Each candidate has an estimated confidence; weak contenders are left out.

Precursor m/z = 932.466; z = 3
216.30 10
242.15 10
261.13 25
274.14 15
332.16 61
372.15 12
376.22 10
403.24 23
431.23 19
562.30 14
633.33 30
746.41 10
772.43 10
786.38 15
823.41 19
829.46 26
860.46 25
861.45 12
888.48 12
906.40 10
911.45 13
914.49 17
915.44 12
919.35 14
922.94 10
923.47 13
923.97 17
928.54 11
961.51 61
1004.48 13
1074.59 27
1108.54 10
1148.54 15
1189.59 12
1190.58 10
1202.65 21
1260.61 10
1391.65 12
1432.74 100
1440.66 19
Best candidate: FAAEH[+15.9949]TIFASNTSSLQITNIANATTR 35%
Annotated peaks: y9 = 961.51 | y6 = 633.33 | y10 = 1074.59 | y8 = 860.46 | y11 = 1202.65 | y4-NH3 = 431.23 | y18-NH3(2+) M+1 = 923.97 | b7 = 786.38 | internal ATT = 274.14 | y5 = 562.30 | b9 = 1004.48 | y18-NH3(2+) = 923.47 | b8-H2O = 915.44 | b24(2+) = 1260.61 | y7 = 746.41 | b21-H2O(2+) = 1108.54

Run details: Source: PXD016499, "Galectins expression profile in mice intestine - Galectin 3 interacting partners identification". The sample analysed here came from Mus musculus. Conditions of this sample: strain: C57BL/6; material: jejunum enterocytes. Enzyme: trypsin. Method used for fragmentation: HCD.